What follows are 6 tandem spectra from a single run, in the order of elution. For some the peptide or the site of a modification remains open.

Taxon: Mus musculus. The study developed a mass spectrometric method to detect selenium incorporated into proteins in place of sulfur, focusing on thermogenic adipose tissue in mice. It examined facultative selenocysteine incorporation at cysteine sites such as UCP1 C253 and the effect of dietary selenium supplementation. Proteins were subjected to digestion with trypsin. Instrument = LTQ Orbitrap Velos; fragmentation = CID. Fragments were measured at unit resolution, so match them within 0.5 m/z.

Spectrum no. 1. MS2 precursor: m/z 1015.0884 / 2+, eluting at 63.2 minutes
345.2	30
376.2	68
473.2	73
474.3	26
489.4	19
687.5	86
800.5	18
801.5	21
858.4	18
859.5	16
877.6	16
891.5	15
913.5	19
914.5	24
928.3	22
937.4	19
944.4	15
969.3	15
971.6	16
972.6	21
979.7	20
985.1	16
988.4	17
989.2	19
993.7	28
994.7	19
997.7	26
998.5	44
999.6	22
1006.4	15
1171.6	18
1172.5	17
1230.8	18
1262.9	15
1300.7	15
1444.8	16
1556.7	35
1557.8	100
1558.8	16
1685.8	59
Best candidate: [TMT6plex]-N[Deamidated]TQIIIQEESGIPK[TMT6plex] [fairly high]; [TMT6plex]-NTQ[Deamidated]IIIQEESGIPK[TMT6plex] [very low]
Same sequence; the site is what is uncertain.
Protein: Methylmalonyl-CoA mutase, mitochondrial (Mmut, P16332)
Measured neutral mass: 2028.162 Da
Order taken from the database: T2-I4, E8-I12
Interpreted peaks (top candidate): 345.2 (b1) | 376.2 (y1) | 473.2 (y2) | 474.3 (y2 13C) | 687.5 (b4) | 800.5 (b5) | 913.5 (b6) | 971.6 (y7-NH3) | 988.4 (y7) | 1556.7 (b12)

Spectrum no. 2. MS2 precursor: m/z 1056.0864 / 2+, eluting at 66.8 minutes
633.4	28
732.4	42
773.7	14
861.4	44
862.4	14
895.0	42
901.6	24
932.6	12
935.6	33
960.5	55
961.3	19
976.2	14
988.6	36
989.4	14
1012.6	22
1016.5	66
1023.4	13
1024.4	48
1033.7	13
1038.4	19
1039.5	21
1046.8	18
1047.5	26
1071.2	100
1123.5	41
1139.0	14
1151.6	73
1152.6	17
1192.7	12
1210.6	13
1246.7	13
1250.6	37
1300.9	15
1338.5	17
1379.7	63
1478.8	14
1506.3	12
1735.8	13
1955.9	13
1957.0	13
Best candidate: [TMT6plex]-SMNAVEVYSGANGILK[TMT6plex] [high]
Protein: 3-hydroxyisobutyrate dehydrogenase, mitochondrial (Hibadh, Q99L13)
Measured neutral mass: 2110.158 Da
Order taken from the database: S1-A4, G10-A11, N12-L15
Interpreted peaks: 633.4 (b4) | 732.4 (b5) | 861.4 (b6) | 862.4 (b6 13C) | 901.6 (y7) | 960.5 (b7) | 961.3 (b7 13C) | 988.6 (y8) | 989.4 (y8 13C) | 1046.8 (precursor-H2O++) | 1123.5 (b8) | 1151.6 (y9) | 1152.6 (y9 13C) | 1192.7 (b9-H2O) | 1210.6 (b9) | 1250.6 (y10) | 1338.5 (b11) | 1379.7 (y11) | 1478.8 (y12) | 1735.8 (b15)

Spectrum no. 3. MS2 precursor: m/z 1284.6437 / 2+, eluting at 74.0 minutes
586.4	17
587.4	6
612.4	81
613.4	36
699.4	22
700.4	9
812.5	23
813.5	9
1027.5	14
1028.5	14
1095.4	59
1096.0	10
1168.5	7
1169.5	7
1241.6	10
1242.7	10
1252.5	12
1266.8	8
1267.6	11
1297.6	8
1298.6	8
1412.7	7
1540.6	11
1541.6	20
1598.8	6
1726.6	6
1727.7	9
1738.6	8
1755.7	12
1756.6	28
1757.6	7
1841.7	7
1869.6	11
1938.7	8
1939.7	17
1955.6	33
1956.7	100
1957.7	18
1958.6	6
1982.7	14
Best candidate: [TMT6plex]-NIELIC[Nethylmaleimide]Q[Deamidated]ENEGENDPVLQR [low]; [TMT6plex]-NIELIC[Nethylmaleimide]QEN[Deamidated]EGENDPVLQR [very low]; [TMT6plex]-NIELIC[Nethylmaleimide]QENEGENDPVLQR selected as M+1 [very low]
The extra dalton could be deamidation or an isotope peak.
Protein: Microtubule-associated protein RP/EB family member 1 (Mapre1, Q61166)
Measured neutral mass: 2567.273 Da
Interpreted peaks (top candidate): 586.4 (b3) | 587.4 (b3 13C) | 612.4 (y5) | 613.4 (y5 13C) | 699.4 (b4) | 700.4 (b4 13C) | 812.5 (b5) | 813.5 (b5 13C) | 1027.5 (y9) | 1252.5 (y11-H2O) | 1298.6 (b8) | 1412.7 (b9) | 1541.6 (b10) | 1598.8 (b11) | 1727.7 (b12) | 1738.6 (y14-H2O) | 1756.6 (y14) | 1757.6 (y14 13C) | 1841.7 (b13) | 1869.6 (y15) | 1938.7 (b14-H2O) | 1939.7 (b14-NH3) | 1956.7 (b14) | 1957.7 (b14 13C) | 1982.7 (y16)

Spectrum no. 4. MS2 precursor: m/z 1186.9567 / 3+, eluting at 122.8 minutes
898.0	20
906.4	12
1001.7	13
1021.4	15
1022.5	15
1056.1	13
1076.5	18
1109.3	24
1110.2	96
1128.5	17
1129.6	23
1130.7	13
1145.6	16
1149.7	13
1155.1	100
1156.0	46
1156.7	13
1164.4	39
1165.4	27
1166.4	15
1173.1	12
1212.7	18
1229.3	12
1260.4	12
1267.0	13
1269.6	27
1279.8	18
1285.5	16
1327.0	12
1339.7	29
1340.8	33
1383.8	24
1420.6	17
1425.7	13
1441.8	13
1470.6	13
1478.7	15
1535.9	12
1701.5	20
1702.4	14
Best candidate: [TMT6plex]-EAVFDDDMEQLRDVPIDHSDLVADLLK[TMT6plex] selected as M+2 [very low]; [TMT6plex]-EAVFDDDMEQ[Deamidated]LRDVPIDHSDLVADLLK[TMT6plex] selected as M+1 [very low]; [TMT6plex]-MEEQPTQSNTLEK[TMT6plex]NEGEGPVQRQNK[TMT6plex] [very low]
Measured neutral mass: 3557.848 Da (M+2 peak)
Interpreted peaks (top candidate): 906.4 (b6) | 1021.4 (b7) | 1212.7 (b19-H2O++) | 1339.7 (y10) | 1383.8 (y22++) | 1420.6 (b23++) | 1478.7 (b24++)

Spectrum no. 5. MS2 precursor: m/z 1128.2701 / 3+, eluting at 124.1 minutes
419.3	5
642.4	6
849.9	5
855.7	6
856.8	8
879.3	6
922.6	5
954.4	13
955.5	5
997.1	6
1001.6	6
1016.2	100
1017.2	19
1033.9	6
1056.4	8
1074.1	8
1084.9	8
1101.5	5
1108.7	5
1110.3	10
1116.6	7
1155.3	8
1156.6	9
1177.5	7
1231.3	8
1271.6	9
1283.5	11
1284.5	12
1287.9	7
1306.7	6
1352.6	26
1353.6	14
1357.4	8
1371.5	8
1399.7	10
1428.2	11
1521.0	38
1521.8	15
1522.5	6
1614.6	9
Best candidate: [TMT6plex]-LPANALLGEEN[Deamidated]K[TMT6plex]GFYYLMQELPQER [fairly high]
Protein: Long-chain specific acyl-CoA dehydrogenase, mitochondrial (Acadl, P51174)
Measured neutral mass: 3381.788 Da
Order taken from the database: P2-L6, G8-E9, E10-N11, G13-L17, M18-E20, L21-R25
Interpreted peaks: 642.4 (y5) | 855.7 (b12++) | 922.6 (b7) | 1016.2 (y14++) | 1108.7 (b9) | 1177.5 (b17++) | 1231.3 (y18++) | 1287.9 (y19++) | 1352.6 (b11) | 1353.6 (b11 13C) | 1521.0 (y24++)

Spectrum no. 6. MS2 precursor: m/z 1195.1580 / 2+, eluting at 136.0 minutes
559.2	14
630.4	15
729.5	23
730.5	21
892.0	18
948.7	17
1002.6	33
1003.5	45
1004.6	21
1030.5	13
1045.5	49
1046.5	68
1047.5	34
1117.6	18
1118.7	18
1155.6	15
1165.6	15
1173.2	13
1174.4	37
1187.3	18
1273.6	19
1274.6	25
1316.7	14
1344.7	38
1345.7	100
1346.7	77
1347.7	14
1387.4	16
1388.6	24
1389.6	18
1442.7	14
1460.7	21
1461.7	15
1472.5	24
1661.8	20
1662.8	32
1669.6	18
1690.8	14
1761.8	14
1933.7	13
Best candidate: [TMT6plex]-DLTAVSNN[Deamidated]AGVDNFGLGLLLR [fairly high]
Protein: Succinyl-CoA:3-ketoacid coenzyme A transferase 1, mitochondrial (Oxct1, Q9D0K2)
Measured neutral mass: 2388.301 Da
Order taken from the database: D1-T3, S6-N8, G10-V11, N13-R21
Interpreted peaks: 559.2 (b3) | 630.4 (b4) | 729.5 (b5) | 1002.6 (y9) | 1045.5 (b8) | 1117.6 (y10) | 1155.6 (b10-H2O) | 1273.6 (y12) | 1344.7 (y13) | 1442.7 (y14-NH3)